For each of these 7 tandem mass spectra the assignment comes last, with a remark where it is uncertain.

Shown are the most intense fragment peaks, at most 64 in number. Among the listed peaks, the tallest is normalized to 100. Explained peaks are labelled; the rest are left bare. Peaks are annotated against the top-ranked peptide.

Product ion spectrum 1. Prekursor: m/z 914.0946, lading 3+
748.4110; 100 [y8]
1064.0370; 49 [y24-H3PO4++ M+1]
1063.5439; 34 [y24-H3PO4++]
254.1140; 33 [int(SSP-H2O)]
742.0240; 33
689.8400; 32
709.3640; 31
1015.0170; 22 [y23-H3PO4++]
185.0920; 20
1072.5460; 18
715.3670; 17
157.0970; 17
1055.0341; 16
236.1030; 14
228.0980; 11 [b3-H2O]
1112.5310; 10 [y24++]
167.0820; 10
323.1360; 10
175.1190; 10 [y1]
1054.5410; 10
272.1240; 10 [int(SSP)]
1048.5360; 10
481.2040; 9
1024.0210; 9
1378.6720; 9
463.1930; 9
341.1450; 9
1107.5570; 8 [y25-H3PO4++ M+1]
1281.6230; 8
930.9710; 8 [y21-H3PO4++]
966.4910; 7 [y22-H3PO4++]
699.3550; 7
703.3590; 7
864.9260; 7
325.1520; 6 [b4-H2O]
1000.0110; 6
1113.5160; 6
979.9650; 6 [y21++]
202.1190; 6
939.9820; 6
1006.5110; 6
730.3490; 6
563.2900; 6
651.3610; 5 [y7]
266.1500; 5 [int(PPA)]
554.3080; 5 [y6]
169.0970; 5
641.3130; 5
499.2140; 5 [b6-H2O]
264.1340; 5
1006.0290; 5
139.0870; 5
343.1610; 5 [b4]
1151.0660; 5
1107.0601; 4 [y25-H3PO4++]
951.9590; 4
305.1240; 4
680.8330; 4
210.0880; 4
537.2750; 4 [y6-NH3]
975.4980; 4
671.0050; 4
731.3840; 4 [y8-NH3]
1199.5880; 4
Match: ASSPSSPPAGGSTGVSSARPSS[Phospho]PPPPGGAR
Reliability: tentative
Close rivals: ASSPSSPPAGGSTGVSSARPS[Phospho]SPPPPGGAR, doubtful; ASSPSSPPAGGSTGVSS[Phospho]ARPSSPPPPGGAR, doubtful; ASSPSSPPAGGSTGVS[Phospho]SARPSSPPPPGGAR, doubtful
The fragments leave the site open.

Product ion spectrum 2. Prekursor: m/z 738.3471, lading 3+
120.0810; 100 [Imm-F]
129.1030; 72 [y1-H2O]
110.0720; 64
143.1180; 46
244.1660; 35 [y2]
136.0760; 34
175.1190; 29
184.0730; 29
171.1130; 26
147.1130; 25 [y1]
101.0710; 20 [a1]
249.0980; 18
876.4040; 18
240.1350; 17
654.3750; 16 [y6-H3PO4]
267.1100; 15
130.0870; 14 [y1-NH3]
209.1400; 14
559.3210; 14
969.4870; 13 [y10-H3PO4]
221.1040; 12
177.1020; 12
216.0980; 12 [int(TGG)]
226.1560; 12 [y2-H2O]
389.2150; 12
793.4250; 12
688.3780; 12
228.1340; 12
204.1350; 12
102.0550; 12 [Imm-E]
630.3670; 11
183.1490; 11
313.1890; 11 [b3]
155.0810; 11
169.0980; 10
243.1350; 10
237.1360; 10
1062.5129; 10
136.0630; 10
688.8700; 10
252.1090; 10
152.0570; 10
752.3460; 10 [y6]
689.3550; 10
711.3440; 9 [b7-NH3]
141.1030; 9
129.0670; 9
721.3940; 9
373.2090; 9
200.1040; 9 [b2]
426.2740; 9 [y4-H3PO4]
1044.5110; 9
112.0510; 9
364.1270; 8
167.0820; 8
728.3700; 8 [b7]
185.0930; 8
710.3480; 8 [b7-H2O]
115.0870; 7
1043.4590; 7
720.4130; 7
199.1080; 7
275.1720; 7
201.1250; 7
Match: QALESQALGFTGGNSPMLS[Phospho]PK
Reliability: fairly confident

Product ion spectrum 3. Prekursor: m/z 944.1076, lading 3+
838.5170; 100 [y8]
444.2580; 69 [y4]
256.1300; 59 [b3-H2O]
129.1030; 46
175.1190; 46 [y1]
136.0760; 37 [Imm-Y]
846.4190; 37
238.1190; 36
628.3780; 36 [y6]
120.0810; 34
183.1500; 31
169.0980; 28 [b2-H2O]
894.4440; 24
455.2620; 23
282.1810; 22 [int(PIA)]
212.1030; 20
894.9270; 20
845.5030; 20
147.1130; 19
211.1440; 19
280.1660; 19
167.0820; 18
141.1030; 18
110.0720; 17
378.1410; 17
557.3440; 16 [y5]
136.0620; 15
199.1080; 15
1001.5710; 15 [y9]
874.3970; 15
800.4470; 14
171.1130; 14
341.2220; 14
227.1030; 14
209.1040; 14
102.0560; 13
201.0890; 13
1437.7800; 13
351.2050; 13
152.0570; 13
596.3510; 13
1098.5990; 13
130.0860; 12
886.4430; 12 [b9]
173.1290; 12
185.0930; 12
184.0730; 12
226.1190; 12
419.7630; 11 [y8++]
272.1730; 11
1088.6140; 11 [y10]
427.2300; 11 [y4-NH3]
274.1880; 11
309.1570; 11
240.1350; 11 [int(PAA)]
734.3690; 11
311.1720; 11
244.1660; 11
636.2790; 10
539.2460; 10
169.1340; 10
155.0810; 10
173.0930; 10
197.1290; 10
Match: VSSIPNSNSAT[Phospho]PAAS[Phospho]PTSYPIALPATR
Reliability: tentative
Close rivals: VS[Phospho]SIPNSNSATPAAS[Phospho]PTSYPIALPATR, doubtful; VSSIPNSNSATPAAS[Phospho]PT[Phospho]SYPIALPATR, doubtful
The fragments leave the site open.

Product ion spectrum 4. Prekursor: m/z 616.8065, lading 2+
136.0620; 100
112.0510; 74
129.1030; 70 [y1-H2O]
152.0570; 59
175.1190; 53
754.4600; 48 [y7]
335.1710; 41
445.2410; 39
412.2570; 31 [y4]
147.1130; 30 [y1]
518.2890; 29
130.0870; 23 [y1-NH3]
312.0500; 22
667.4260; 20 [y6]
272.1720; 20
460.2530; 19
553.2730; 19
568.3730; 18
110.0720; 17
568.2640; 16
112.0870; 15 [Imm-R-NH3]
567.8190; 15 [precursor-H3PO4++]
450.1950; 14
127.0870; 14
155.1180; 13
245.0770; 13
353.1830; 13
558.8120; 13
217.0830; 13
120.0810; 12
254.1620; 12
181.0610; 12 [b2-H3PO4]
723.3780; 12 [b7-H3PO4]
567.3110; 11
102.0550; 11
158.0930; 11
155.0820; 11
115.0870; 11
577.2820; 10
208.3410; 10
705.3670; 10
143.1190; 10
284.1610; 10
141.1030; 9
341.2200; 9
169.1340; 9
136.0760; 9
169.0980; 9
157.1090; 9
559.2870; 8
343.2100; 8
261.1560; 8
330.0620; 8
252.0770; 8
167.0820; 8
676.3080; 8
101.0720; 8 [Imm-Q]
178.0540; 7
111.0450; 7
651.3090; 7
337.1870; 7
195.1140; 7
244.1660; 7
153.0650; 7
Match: [Gln->pyro-Glu]-QS[Phospho]SLSVRPPAK
Reliability: leaning
Close rivals: [Gln->pyro-Glu]-QSS[Phospho]LSVRPPAK, doubtful
The fragments leave the site open.

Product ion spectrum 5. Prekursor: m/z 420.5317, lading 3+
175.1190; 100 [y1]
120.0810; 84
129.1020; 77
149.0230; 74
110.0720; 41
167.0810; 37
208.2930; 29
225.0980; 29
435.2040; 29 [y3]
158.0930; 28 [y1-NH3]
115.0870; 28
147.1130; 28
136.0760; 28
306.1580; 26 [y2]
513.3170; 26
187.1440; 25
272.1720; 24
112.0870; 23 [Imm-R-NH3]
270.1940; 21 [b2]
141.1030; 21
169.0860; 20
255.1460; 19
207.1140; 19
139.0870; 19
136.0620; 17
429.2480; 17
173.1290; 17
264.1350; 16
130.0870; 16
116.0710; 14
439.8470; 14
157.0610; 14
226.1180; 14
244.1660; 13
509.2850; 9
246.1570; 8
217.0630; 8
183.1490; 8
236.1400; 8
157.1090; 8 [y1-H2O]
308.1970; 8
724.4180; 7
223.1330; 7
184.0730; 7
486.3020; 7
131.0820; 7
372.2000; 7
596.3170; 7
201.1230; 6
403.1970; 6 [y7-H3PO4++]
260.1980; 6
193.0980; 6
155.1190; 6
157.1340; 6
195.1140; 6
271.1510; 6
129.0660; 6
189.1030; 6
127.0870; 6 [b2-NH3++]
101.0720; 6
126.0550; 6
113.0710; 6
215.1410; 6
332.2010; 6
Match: RLSTS[Phospho]SIEMR
Reliability: tentative
Close rivals: RLSTSS[Phospho]IEMR, doubtful; RLST[Phospho]SSIEMR, doubtful
The fragments leave the site open.

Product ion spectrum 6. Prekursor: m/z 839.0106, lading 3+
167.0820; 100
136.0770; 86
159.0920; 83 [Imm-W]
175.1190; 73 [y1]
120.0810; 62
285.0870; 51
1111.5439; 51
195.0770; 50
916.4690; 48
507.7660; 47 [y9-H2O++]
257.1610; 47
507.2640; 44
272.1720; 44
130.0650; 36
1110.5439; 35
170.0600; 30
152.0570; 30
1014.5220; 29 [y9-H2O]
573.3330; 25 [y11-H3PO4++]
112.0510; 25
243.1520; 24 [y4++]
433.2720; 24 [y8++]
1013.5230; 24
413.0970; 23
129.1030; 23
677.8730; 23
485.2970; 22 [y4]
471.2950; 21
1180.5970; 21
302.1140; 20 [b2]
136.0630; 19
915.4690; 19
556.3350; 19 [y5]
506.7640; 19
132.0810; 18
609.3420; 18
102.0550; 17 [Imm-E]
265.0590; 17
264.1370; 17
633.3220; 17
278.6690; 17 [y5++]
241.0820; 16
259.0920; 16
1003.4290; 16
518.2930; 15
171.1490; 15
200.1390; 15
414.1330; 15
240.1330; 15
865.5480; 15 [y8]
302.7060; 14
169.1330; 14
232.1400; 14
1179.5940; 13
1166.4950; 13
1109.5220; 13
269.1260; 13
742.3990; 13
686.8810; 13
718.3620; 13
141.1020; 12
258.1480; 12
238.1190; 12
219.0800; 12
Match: WDEEEEESS[Phospho]APNS[Phospho]PVLAPGRR
Reliability: tentative
Close rivals: WDEEEEES[Phospho]SAPNS[Phospho]PVLAPGRR, tentative
The fragments leave the site open.

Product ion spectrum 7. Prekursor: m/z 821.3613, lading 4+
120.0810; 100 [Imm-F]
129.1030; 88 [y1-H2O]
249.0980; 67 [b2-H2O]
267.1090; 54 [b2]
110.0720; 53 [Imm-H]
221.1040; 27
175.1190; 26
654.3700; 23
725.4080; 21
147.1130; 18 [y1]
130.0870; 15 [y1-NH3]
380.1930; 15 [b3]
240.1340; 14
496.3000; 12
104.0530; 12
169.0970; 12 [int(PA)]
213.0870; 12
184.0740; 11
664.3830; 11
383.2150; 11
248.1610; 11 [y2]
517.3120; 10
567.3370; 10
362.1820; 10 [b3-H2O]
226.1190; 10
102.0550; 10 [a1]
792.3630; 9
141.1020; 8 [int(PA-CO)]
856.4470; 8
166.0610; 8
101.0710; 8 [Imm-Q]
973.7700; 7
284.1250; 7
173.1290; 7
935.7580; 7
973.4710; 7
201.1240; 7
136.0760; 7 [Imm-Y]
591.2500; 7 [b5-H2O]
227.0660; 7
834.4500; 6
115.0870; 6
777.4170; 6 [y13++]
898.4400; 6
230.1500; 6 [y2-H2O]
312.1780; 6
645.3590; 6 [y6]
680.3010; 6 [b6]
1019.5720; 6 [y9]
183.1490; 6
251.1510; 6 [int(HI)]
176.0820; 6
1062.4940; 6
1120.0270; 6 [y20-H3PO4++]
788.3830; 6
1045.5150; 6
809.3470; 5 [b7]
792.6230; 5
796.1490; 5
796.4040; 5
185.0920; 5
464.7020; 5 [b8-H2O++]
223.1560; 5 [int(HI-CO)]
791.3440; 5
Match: EHINDAEHVS[Phospho]GSEEDKENYAFRPATQTK
Reliability: tentative
Close rivals: EHINDAEHVSGS[Phospho]EEDKENYAFRPATQTK, doubtful
The fragments leave the site open.

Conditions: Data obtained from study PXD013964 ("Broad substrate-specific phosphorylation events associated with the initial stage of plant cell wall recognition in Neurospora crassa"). Sample organism: Neurospora crassa. Digestion enzyme: trypsin. What were the spectra measured on? Q Exactive.